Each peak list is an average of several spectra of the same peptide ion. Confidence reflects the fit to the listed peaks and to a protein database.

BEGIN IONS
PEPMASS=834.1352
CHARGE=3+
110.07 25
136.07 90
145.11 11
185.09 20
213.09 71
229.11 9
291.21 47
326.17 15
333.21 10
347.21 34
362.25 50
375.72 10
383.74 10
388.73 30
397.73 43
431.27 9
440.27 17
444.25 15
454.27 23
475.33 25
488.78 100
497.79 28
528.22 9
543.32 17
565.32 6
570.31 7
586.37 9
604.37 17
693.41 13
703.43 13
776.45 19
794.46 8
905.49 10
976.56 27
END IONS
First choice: [+144.1021]-K[+144.1021]FETLSYLPDLSDVELAK[+144.1021]
Match confidence: 99%
Modified residues: an iTRAQ 4-plex tag on the N-terminus, an iTRAQ 4-plex tag on K1 and an iTRAQ 4-plex tag on K18
Intensity explained: 86%
Labelled peaks:
mz,ion
136.07,imm. Y
145.11,whole tag
185.09,PD-CO internal
213.09,PD internal
229.11,DL internal
291.21,y1
326.17,LPD internal
347.21,b3++
362.25,y2
388.73,b4-H2O++
397.73,b4++
454.27,b5++
475.33,y3
488.78,b6-H2O++
497.79,b6++
528.22,PDLSD internal
570.31,b7-H2O++
586.37,y4-H2O
604.37,y4
693.41,b3
703.43,y5
776.45,b4-H2O
794.46,b4
905.49,y7
976.56,b6-H2O

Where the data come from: Source species: Arabidopsis thaliana. How were the ions fragmented? By HCD.